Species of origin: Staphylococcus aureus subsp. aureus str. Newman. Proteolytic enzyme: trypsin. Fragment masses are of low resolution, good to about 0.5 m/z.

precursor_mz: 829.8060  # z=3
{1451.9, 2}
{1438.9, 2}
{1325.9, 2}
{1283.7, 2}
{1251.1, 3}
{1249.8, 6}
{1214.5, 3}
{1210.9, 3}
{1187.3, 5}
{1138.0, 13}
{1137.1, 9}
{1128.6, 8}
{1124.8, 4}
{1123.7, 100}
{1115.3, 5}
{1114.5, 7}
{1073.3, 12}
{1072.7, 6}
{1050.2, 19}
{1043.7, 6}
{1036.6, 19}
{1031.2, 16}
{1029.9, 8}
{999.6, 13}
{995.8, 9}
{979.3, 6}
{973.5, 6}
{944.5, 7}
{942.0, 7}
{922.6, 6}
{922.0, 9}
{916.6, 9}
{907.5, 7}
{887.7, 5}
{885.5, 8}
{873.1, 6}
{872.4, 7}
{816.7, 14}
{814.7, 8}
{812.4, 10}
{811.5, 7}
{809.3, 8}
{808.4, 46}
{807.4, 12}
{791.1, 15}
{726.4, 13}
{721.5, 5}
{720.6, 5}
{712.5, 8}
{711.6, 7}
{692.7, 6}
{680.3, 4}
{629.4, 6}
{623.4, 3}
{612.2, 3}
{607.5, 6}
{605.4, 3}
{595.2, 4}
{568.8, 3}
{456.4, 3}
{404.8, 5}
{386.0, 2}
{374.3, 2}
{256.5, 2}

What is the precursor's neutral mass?
2486.396 Da = 3 × (m/z − 1.00728).

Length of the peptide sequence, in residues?
It has 22 residues.

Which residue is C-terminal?
Lysine (K)

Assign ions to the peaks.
[(612.2, "y5+"), (808.4, "y7+ +PV"), (404.8, "y7++"), (907.5, "y8+ +V"), (1036.6, "y9+ +E"), (1249.8, "y11+ +NV"), (885.5, "y16++"), (942.0, "y17++ +I"), (999.6, "y18++ +D"), (1050.2, "y19++ +T"), (1123.7, "y20++ +F"), (605.4, "b5+"), (1451.9, "b13+"), (726.4, "b13++"), (791.1, "b14++ +E"), (809.3, "y7+ isotope")]

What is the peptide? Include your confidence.
LQFTDILGTIK(+8.01)NVEVPVSQLEK(+8.01)
Confidence: confident

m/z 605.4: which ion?
m/z 605.4: b5+, the first 5 residues (LQFTD), charge 1+.

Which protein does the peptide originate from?
Glutamine synthetase (glnA, P0A040), residues 25 to 46; it is shared, with other genes numbering 5.